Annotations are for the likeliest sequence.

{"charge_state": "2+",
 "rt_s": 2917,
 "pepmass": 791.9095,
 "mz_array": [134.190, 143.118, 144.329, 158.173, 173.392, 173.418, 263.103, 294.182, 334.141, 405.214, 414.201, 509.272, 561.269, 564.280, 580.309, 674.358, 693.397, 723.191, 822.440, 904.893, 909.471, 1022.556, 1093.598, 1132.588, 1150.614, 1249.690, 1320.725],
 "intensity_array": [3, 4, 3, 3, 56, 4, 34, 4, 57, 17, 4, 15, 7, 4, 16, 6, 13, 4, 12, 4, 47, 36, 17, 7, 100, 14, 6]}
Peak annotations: 294.18 = y2, 509.27 = y4, 580.31 = y5, 693.40 = y6, 822.44 = y7, 909.47 = y8, 1022.56 = y9, 1093.60 = y10, 1150.61 = y11, 1249.69 = y12, 1320.73 = y13, 263.10 = b2, 334.14 = b3, 561.27 = b6, 674.36 = b7, 405.21 = y3-17
Ranking: {"FDAVGALSEIASQFK": "near certain, 99%"}
Monoisotopic mass: 1581.8039 Da | Error: +0.4 ppm | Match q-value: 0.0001 | Protein's organism: Ferrimicrobium acidiphilum

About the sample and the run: The analysed material came from Ferrimicrobium acidiphilum DSM 19497. The digesting enzyme was trypsin. Run on Orbitrap Fusion, fragmented with HCD.